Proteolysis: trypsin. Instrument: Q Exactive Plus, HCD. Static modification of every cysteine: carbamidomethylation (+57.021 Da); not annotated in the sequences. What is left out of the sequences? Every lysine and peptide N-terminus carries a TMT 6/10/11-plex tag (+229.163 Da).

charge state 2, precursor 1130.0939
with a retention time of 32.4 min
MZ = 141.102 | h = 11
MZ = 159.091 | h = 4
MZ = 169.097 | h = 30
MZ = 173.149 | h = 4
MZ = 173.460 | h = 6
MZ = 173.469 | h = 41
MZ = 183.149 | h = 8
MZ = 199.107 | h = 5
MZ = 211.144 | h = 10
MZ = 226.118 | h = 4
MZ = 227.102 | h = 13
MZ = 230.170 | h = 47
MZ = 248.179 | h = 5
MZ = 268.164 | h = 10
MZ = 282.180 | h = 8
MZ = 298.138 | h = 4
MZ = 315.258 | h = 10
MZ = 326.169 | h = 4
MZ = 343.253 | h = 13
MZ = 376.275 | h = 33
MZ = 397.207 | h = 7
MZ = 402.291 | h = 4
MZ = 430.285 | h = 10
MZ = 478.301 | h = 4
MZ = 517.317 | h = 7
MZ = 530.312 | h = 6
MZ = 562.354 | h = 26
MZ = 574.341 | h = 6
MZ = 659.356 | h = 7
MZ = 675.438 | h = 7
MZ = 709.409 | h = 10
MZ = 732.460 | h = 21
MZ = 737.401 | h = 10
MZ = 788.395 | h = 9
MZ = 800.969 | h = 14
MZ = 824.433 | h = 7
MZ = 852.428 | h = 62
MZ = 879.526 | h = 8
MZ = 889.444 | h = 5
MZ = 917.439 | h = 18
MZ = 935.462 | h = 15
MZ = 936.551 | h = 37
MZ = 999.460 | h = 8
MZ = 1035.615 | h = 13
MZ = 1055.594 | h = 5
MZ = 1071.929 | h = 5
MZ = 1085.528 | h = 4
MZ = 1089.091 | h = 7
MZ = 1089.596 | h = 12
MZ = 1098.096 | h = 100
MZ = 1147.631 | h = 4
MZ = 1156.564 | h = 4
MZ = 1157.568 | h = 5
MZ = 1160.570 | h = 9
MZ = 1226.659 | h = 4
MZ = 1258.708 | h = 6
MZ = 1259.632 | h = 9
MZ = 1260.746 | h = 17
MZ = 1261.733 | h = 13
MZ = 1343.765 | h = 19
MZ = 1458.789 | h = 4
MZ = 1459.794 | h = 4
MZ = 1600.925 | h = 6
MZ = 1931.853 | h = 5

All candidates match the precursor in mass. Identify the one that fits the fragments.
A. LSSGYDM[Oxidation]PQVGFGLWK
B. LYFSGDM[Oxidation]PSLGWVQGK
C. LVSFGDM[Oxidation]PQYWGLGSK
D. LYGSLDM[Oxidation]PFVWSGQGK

A, namely LSSGYDM[Oxidation]PQVGFGLWK.

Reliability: 99%
Peaks accounted for:
159.091	imm(W)
230.170	intact tag
315.258	a1
343.253	b1
376.275	y1
402.291	a2
430.285	b2
517.317	b3
562.354	y2
574.341	b4
675.438	y3
709.409	a5
732.460	y4
737.401	b5
824.433	a6
852.428	b6
879.526	y5
935.462	b7-CH4SO
936.551	y6
999.460	b7
1035.615	y7
1098.096	precursor-CH4SO++
1160.570	b9-CH4SO
1343.765	y10-CH4SO
1458.789	y11-CH4SO
1459.794	y11-CH4SO 13C